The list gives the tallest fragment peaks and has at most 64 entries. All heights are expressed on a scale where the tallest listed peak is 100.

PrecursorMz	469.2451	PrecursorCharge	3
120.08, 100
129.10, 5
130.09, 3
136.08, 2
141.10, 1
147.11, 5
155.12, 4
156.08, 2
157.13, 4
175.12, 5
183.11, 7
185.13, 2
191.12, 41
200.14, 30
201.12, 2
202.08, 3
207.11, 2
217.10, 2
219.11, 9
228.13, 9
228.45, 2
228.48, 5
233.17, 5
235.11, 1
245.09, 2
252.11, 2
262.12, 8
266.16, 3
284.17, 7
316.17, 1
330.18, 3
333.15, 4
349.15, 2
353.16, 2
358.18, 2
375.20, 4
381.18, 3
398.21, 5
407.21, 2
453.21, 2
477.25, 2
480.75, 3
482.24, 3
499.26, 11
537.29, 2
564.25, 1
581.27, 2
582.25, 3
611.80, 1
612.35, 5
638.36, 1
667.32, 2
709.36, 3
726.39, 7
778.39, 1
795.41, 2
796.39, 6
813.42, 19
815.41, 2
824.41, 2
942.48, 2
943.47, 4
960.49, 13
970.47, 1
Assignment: AFNLFSNLTNHK
Chance of being right: 50%
Lower-ranked matches: AFNLFSNITNHK (50%)
Mass alone cannot separate the I and L versions.
Precursor neutral mass: 1404.713 Da
Ions assigned (best match):
147.11 y1
284.17 y2
398.21 y3
499.26 y4
612.35 y5
726.39 y6
813.42 y7
407.21 y7++
960.49 y8
480.75 y8++
537.29 y9++
219.11 b2
333.15 b3
129.10 y1-H2O
130.09 y1-NH3
266.16 y2-H2O
381.18 y3-NH3
482.24 y4-NH3
709.36 y6-NH3
795.41 y7-H2O
796.39 y7-NH3
942.48 y8-H2O
943.47 y8-NH3
191.12 a2
200.14 int(NL-CO)
202.08 int(SN)
207.11 int(FS-CO)
217.10 int(FS-H2O)
228.13 int(NL)
235.11 int(FS)
252.11 int(NH)
262.12 int(FN)
349.15 int(FSN)
353.16 int(TNH)
375.20 int(FNL)
120.08 F immonium

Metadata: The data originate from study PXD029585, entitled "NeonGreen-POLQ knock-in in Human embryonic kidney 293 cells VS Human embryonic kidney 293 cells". Sample organism: Homo sapiens. Experimental condition: strain: HEK-293T; material: nuclear extract; extract: mNeonGreen-Trap immunoprecipitation. Proteins were subjected to digestion with trypsin. The measurements used Orbitrap Exploris 480 as the mass spectrometer and HCD for fragmentation.